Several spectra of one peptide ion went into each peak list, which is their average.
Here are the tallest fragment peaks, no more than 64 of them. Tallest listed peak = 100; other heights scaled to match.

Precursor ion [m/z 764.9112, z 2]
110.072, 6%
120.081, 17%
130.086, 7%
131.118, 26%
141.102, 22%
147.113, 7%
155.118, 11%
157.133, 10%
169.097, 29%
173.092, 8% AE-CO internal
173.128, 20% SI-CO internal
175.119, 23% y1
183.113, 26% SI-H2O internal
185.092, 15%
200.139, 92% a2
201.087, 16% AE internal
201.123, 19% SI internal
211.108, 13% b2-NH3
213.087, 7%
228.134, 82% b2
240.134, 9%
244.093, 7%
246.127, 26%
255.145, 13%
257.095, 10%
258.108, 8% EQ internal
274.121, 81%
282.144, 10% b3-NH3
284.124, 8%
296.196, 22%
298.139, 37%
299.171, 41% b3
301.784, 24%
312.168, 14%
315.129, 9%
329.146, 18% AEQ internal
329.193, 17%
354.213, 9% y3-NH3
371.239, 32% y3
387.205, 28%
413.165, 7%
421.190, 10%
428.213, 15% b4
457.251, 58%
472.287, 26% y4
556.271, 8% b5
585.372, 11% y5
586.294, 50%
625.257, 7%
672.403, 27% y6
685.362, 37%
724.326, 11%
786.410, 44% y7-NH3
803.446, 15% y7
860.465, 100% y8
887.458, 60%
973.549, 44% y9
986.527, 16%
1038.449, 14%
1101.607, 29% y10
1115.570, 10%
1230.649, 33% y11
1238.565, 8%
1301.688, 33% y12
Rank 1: NLAEQLGMSITPVR, probability 99%
Elemental formula: C65H113N19O21S | Calculated mass: 1527.8079 Da | Share of listed intensity explained: 52% | Source protein: HTH-type transcriptional regulator McbR (mcbR, P76114) | Protein positions: 39-52 | Organism: Escherichia coli

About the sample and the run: Derived from Escherichia coli. Fragmentation: HCD.